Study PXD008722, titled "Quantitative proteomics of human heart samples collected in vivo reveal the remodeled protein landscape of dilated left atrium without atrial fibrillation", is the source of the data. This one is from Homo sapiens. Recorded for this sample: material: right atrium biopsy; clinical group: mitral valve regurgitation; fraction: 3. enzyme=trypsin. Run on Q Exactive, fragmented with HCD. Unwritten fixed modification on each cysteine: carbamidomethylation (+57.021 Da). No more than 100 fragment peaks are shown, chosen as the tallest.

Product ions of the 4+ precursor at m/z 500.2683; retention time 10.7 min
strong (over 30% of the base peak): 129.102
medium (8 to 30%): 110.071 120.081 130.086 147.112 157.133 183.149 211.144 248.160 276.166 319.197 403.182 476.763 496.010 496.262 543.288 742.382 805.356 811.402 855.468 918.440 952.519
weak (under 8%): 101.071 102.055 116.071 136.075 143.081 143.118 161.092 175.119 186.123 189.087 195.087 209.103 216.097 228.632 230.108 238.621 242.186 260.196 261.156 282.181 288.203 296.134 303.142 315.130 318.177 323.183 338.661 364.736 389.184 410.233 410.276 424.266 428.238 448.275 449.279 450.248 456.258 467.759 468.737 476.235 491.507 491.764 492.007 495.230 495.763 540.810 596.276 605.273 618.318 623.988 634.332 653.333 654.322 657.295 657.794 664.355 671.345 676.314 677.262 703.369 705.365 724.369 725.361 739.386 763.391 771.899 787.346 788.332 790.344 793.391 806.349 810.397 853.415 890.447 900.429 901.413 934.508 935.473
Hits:
* KGHH[Oxidation]EAEIKPLAQSHATK - low
* KGHH[Oxidation]EAELKPLAQSHATK - low
* KGH[Oxidation]HEAEIKPLAQSHATK - very low
Assigned peaks (first sequence):
101.071  immonium Q
102.055  immonium E
110.071  immonium H
116.071  y2-17^2
129.102  y1-18
130.086  y1-17
147.112  y1
183.149  int PL-28
186.123  b2
195.087  int GH
209.103  int HA
211.144  int PL
216.097  int QS
228.632  y4^2
230.108  b4-17^2
238.621  b4^2
242.186  int IK
248.160  y2
282.181  int PLA
296.134  int SHA
303.142  b5^2
318.177  y9^3
319.197  y3
323.183  b3
338.661  b6^2
403.182  b7^2
410.276  int KPLA
428.238  y8^2
456.258  y4
467.759  y9-18^2
476.235  b4
476.763  y9^2
495.763  prec-18^4
496.010  prec-17^4
496.262  prec-17^4 isotope
540.810  y10^2
543.288  y5
605.273  b5
623.988  y17^3
634.332  int PLAQSH
653.333  y6-18
654.322  y6-17
664.355  b12^2
671.345  y6
676.314  b6
724.369  y7-18
725.361  y7-17
742.382  y7
763.391  b14-17^2
771.899  b14^2
787.346  b7-18
788.332  b7-17
805.356  b7
855.468  y8
890.447  a8
900.429  b8-18
901.413  b8-17
918.440  b8
934.508  y9-18
935.473  y17^2
952.519  y9